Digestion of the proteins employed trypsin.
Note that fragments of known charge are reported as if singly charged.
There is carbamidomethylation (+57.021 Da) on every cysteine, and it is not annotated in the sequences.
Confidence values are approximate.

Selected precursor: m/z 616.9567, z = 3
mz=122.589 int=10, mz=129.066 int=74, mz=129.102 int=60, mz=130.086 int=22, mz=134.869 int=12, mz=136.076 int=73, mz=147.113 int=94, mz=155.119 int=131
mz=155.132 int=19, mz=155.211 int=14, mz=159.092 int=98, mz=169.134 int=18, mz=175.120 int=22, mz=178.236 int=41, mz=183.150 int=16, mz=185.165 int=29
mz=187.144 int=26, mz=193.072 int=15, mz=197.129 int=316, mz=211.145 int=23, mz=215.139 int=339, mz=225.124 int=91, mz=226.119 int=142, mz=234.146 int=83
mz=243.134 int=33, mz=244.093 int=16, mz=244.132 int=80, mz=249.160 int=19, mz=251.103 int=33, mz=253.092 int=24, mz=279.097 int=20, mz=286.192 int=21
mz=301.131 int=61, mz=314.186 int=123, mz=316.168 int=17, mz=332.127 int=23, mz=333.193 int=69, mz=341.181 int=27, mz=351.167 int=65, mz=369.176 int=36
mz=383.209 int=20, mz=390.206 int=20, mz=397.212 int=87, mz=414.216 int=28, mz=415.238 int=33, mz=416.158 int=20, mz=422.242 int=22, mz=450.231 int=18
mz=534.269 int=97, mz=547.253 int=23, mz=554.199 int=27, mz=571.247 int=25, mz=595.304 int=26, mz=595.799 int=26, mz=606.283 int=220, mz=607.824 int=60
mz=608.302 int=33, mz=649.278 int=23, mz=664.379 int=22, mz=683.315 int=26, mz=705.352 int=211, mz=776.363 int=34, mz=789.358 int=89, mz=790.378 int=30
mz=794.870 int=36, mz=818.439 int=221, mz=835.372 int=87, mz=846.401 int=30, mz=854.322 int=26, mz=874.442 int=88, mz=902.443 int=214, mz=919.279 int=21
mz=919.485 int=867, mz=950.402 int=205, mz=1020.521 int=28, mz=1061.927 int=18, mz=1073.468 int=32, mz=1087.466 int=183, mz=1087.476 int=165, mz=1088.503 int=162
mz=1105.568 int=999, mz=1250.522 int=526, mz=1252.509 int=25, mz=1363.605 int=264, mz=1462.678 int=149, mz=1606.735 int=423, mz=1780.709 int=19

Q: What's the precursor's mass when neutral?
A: Applying (m/z − 1.00728) × 3 yields 1847.848 Da.

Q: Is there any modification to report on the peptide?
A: Nope.

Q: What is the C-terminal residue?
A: Lysine [K].

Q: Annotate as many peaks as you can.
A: y1+ +K 147.113, y2+ +S 234.146, y3+ +Y 397.212, y4+ +H 534.269, y6+ +WD 835.372, y7+ +D 950.402, y8+ +H 1087.466, y9+ +Y 1250.522, y10+ +I 1363.605, y11+ +V 1462.678, y13+ +GS 1606.735, b2+ +EI 243.134, b8++ 450.231, y1-H2O+ 129.102, y1-NH3+ 130.086, y13-H2O++ 794.870, b2-H2O+ 225.124, b4-H2O+ 369.176, a2+ 215.139, int GSV-H2O 226.119, int GSV 244.132, int IYH 414.216, int YHD 416.158, int HDWD 554.199, imm(Y) 136.076, imm(W) 159.092

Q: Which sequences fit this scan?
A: EIGSVIYHDWDHYSK
Assignment confidence: 99%